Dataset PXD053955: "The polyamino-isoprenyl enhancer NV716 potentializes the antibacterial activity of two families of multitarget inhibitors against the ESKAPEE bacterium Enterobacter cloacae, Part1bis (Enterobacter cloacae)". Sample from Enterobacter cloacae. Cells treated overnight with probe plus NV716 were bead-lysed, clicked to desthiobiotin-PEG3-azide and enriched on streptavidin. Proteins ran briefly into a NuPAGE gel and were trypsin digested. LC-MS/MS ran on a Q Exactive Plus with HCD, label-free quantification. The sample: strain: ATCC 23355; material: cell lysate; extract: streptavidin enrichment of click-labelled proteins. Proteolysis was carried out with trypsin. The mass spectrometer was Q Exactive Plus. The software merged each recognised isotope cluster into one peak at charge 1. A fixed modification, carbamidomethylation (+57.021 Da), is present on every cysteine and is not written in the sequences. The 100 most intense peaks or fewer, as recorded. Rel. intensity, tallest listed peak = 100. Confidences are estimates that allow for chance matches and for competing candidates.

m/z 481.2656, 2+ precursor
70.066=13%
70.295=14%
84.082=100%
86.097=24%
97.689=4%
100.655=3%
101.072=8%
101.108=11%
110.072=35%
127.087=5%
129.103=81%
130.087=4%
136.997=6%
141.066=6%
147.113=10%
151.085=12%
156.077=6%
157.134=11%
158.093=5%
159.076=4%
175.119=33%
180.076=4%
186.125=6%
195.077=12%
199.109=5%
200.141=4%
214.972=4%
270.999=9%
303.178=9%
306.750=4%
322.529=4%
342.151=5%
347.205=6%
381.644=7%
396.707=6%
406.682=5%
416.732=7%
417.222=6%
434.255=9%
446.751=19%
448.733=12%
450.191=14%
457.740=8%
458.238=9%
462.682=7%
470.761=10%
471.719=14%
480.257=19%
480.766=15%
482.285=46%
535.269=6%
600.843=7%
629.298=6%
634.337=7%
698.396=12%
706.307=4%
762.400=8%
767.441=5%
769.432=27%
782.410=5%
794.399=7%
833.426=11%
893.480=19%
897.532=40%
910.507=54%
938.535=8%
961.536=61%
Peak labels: 84.082 immonium K-NH3, 101.072 immonium Q, 101.108 a1, 158.093 y1-NH3, 175.119 y1, 200.141 b2, 417.222 y7++, 535.269 y4, 634.337 y5, 698.396 y6-CH4SO, 762.400 y6, 769.432 y7-CH4SO, 833.426 y7, 961.536 precursor
Shortlist:
1) KAQVNM[Oxidation]VR, 90%
Modifications: oxidation on M6
Monoisotopic mass: 960.5175 Da
Precursor mass error: -0.9 ppm
Intensity explained: 31%
Bonds covered: 5 of 7
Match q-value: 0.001
Neutral mass: 960.517 Da